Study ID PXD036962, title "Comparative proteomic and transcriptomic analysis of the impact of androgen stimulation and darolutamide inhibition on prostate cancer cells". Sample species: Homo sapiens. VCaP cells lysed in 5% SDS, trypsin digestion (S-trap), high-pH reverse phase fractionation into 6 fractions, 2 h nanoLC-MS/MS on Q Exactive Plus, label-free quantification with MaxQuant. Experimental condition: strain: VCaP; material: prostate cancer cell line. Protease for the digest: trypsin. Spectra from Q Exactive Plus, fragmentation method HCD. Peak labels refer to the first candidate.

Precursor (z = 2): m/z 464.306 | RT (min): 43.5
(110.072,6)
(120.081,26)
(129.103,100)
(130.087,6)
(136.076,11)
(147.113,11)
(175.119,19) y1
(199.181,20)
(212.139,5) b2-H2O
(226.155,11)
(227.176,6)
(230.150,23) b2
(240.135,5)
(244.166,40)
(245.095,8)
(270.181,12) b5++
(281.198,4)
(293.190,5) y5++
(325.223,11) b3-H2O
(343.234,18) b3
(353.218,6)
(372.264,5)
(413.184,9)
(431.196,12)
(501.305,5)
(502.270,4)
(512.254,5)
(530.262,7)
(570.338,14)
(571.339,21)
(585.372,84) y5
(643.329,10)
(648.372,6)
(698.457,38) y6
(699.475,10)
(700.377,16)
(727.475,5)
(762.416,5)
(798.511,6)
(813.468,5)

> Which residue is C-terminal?
Arginine (R)

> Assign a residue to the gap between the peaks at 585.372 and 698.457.
The separation is 113.085, consistent with leucine or isoleucine (L/I) at residue mass 113.084.

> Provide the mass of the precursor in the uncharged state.
926.597 Da, from (m/z − 1.00728) × 2.

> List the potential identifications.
{"TKLPVTLR": "almost certain"}

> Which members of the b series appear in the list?
b2, b3 and b5.

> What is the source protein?
Conserved oligomeric Golgi complex subunit 3 (COG3, Q96JB2), residues 759 to 766.

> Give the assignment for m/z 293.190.
m/z 293.190 is labelled y5++, which refers to the last 5 residues (PVTLR), charge 2+.

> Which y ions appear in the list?
y1, y5 and y6.